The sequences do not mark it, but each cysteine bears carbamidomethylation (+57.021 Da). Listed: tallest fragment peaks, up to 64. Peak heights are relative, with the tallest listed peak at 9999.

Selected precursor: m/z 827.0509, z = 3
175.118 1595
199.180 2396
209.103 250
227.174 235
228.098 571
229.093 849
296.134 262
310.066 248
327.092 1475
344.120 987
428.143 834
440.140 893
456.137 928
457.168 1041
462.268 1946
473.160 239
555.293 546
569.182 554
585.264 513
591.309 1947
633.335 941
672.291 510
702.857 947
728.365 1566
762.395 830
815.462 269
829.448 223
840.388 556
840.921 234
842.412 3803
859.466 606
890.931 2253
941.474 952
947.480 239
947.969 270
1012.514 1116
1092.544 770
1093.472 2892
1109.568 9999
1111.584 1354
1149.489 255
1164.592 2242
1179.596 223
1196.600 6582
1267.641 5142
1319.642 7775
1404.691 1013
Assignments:
175.118 y1+ +R
462.268 y4+ +SIS
591.309 y5+ +E
728.365 y6+ +H
842.412 y7+ +N
941.474 y8+ +V
1012.514 y9+ +A
1109.568 y10+ +P
555.293 y10++
1196.600 y11+ +S
1267.641 y12+ +A
1404.691 y13+ +H
702.857 y13++
890.931 y17++
947.480 y18++ +I
228.098 b2+ +(+42.01)-AN
457.168 b4+ +ND
1092.544 y10-NH3+
440.140 b4-NH3+
569.182 b5-NH3+
209.103 internal-HA
229.093 internal-NN
296.134 internal-SHA
344.120 internal-NND
473.160 internal-NNDE
Best hit: (+42.01)-ANNDEITTSSHASPAVNHESISR, probability 99%
PTMs: acetylation on the N-terminus; Precursor error: -2.5 ppm; Matched intensity: 64%; Bond coverage: 15 of 22; Residues the ladder does not order: A1-N2, N3-D4, T7-S10, S20-S22

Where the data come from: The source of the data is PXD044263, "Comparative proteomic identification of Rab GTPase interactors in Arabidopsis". Material from Arabidopsis thaliana was analysed. Proteolytic enzyme: trypsin. Source instrument: Q Exactive.